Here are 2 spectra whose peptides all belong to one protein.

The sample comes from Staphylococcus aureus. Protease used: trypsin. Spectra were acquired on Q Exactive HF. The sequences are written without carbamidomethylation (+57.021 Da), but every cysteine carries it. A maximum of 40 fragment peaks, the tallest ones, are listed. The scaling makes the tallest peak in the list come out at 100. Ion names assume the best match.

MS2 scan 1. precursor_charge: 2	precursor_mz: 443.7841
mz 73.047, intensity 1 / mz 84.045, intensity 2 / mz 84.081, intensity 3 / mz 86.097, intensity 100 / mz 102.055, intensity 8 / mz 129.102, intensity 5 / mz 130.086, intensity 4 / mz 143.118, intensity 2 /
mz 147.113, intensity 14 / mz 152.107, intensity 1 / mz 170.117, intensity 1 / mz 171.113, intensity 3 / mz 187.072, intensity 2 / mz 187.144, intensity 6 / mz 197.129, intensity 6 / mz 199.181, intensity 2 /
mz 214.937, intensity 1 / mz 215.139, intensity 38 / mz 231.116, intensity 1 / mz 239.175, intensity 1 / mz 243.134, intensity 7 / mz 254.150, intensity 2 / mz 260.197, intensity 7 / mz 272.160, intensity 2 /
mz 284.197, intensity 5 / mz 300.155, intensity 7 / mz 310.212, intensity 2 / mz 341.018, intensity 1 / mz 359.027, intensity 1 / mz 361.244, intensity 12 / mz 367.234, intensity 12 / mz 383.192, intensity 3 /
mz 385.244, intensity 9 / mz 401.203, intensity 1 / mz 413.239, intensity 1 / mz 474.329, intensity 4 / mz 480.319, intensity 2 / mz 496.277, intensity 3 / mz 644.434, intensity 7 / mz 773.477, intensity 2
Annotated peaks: {"y1 +K": 147.113, "y2 +I": 260.197, "y3 +T": 361.244, "y4 +I": 474.329, "y6 +GL": 644.434, "y7 +E": 773.477, "b2 +LE": 243.134, "b3 +G": 300.155, "b4 +L": 413.239, "y1-18": 129.102, "y1-17": 130.086, "a2": 215.139, "a3": 272.160, "a4": 385.244, "int. GL-28": 143.118, "int. GL": 171.113, "int. EG": 187.072, "int. GLI": 284.197, "imm(E-18)": 84.045, "imm(K-17)": 84.081, "imm(L/I)": 86.097, "imm(E)": 102.055}
Possible peptides:
#1 LEGLITIK [0.99]

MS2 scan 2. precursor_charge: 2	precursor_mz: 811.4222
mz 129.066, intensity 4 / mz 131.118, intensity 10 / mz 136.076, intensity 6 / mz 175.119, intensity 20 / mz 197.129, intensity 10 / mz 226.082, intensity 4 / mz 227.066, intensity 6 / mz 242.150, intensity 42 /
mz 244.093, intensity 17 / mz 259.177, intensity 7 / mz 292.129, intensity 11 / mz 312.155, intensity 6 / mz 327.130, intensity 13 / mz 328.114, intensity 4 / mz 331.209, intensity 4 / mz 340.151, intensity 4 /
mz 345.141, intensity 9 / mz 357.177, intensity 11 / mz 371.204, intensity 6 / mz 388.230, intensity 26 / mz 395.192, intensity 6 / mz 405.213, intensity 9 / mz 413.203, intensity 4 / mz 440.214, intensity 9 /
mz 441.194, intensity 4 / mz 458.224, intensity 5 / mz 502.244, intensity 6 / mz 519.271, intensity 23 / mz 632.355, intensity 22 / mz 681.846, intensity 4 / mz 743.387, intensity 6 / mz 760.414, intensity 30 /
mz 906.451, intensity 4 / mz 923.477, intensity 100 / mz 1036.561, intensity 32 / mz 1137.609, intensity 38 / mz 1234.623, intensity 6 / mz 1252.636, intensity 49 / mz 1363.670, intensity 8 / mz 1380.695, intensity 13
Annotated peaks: {"y1 +R": 175.119, "y3 +GV": 331.209, "y4 +G": 388.230, "y5 +M": 519.271, "y6 +L": 632.355, "y7 +Q": 760.414, "y8 +Y": 923.477, "y9 +I": 1036.561, "y10 +T": 1137.609, "y11 +D": 1252.636, "y12 +Q": 1380.695, "b2 +GA": 129.066, "b3 +L": 242.150, "b11": 1234.623, "y4-17": 371.204, "y5-17": 502.244, "y7-17": 743.387, "y8-17": 906.451, "y12-17": 1363.670, "y12-18^2": 681.846, "int. QD": 244.093, "int. YQ": 292.129, "int. QDT-18": 327.130, "int. QDT": 345.141, "int. LQD": 357.177, "int. IYQ": 405.213, "int. LQDT": 458.224, "imm(Y)": 136.076}
Possible peptides:
#1 GALQDTIYQLMGGVR [0.99]

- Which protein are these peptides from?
  Inosine-5'-monophosphate dehydrogenase (guaB, P65169).

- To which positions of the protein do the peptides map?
  LEGLITIK (194-201), GALQDTIYQLMGGVR (427-441).

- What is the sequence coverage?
  23 out of 488 residues (5%).